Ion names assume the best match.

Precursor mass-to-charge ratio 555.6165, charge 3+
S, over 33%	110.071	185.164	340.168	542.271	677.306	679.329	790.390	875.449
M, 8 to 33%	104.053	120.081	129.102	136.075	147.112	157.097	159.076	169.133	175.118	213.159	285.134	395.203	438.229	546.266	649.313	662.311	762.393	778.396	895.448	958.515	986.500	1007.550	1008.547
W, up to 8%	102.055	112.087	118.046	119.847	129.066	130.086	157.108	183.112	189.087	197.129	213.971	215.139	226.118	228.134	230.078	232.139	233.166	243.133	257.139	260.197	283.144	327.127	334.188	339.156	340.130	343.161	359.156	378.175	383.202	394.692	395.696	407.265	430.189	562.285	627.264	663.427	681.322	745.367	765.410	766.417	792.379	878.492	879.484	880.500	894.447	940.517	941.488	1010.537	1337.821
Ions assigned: {"immonium E": 102.06, "immonium M": 104.05, "immonium H": 110.07, "immonium R-NH3": 112.09, "immonium F": 120.08, "immonium Y": 136.08, "y1-H2O": 157.11, "int(PV-CO)": 169.13, "y1": 175.12, "int(PV)": 197.13, "y2": 232.14, "int(HF-CO)": 257.14, "int(HF)": 285.13, "int(PVH)": 334.19, "b5 2+": 339.16, "y5 2+": 340.17, "y3-NH3": 378.18, "b3": 383.20, "y3": 395.20, "b6 2+": 395.70, "y7 2+": 438.23, "y4": 542.27, "b4": 546.27, "b9 2+": 562.29, "a5": 649.31, "b5": 677.31, "y5": 679.33, "a6": 762.39, "y6": 778.40, "b6": 790.39, "y7": 875.45}
Peptide candidates: {"RPEYMLPVHFYGR": 0.99}
Modifications: none
Chemical formula: C78H113N21O18S
Calculated mass: 1663.8293 Da
Error: -1.0 ppm
Source protein: Glycogen phosphorylase, brain form (PYGB, P11216)
Observed mass: 1663.828 Da
Residues whose order the peaks leave open: R1-E3

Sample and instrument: The sample comes from Homo sapiens. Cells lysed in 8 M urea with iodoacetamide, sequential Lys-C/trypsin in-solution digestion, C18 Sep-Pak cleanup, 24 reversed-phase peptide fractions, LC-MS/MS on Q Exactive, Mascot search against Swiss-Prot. Experimental condition: run type: fraction series; strain: HCCLM3; material: cells; health: hepatocellular carcinoma; method: Q Exactive, data-dependent LC-MS/MS. Ion dissociation was performed by HCD.